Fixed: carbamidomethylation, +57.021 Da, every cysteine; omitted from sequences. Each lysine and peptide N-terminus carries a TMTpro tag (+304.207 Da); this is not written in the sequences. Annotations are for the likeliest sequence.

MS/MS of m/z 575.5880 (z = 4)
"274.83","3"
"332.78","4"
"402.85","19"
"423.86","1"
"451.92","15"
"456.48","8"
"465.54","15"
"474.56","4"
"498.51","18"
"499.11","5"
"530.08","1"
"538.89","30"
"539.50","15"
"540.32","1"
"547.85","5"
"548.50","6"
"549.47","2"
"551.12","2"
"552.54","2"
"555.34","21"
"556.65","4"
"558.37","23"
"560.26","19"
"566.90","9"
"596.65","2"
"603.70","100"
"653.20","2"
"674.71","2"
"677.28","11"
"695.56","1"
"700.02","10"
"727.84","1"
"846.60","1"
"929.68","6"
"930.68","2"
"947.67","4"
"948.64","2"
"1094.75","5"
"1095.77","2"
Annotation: 548.50 (y2) | 274.83 (y2²⁺) | 498.51 (y6²⁺) | 555.34 (y7²⁺) | 603.70 (y8²⁺) | 402.85 (y8³⁺) | 677.28 (y9²⁺) | 451.92 (y9³⁺) | 846.60 (b5) | 947.67 (b6) | 1094.75 (b7) | 547.85 (b7²⁺) | 596.65 (b8²⁺) | 653.20 (b9²⁺) | 929.68 (b6-H2O) | 538.89 (b7-H2O²⁺) | 549.47 (y2 isotope) | 930.68 (b6-H2O isotope) | 948.64 (b6 isotope) | 1095.77 (b7 isotope)
Top candidate: LPDDTTFPLPPPRPK - probable, 90%
Chemical formula: C95[13C]14H173N21[15N]4O28
Error: -0.2 ppm
Explained intensity: 67%
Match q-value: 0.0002
Organism: Homo sapiens

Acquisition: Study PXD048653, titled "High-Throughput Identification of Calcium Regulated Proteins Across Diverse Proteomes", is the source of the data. Sample species: Homo sapiens. Proteome integral solubility alteration (PISA) thermal stability assays were used to find proteins whose thermostability changes with calcium, across human cell lysate, yeast lysate and mouse mitochondria. In these runs, HEK293T lysates treated with EGTA, calcium, magnesium or calcium plus magnesium were heated over a 42-62 °C gradient, and the soluble fractions were TMTpro-multiplexed and fractionated. Recorded for this sample: strain: HEK293T; material: cell lysate, soluble fraction after heating; treatment: thermal gradient 42-62 °C (PISA). Protein cleavage by trypsin. The spectra come from Orbitrap Eclipse, and fragmentation was by CID. MS2 resolution: low (0.5 m/z tolerance).